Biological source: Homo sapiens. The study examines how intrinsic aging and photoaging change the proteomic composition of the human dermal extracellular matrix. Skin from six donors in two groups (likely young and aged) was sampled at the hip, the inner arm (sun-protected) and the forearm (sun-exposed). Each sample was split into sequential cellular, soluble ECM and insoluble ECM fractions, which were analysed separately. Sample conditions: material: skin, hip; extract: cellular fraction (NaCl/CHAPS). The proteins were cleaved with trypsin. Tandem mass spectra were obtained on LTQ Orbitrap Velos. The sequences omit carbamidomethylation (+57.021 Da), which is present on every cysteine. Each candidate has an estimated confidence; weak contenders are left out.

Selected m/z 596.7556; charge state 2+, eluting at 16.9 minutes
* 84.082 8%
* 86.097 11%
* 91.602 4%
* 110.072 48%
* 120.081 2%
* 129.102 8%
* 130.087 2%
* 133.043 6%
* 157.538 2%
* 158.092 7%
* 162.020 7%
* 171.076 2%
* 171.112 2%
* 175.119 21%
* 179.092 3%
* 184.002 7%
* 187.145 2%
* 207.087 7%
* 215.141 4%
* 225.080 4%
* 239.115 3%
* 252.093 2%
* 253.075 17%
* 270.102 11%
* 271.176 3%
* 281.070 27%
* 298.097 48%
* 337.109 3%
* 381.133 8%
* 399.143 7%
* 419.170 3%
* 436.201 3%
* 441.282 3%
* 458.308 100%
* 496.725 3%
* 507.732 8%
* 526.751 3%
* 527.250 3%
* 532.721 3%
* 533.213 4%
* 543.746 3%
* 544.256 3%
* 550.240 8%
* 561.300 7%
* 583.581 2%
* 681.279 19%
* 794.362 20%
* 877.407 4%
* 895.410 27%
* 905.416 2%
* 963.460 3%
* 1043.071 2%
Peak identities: y(1) +R at 175.119, y(3) +CT at 436.201, y(4) +N at 550.240, y(5) +M at 681.279, y(6) +I at 794.362, y(7) +T at 895.410, b(2) +CH at 298.097, b(3) +T at 399.143, y(1)-NH3 at 158.092, y(3)-NH3 at 419.170, y(4)-NH3 at 533.213, y(7)-H2O at 877.407, y(8)-H2O++ at 507.732, b(3)-H2O at 381.133, a(1) at 133.043, a(2) at 270.102, int. TI-CO at 187.145, int. TI at 215.141, int. HT at 239.115, immonium L/I at 86.097, immonium H at 110.072
Rank 1: CHTIMNCTR - 0.99
Molecular formula: C45H77N17O15S3; Theoretical neutral mass: 1191.4947 Da; Precursor mass error: +1.6 ppm; Matched intensity: 52%; Cleavages seen: 6 of 8; Protein match: Succinate dehydrogenase [ubiquinone] iron-sulfur subunit, mitochondrial (SDHB, P21912); Organism: Homo sapiens; Residues the ladder does not order: C1-H2, C7-T8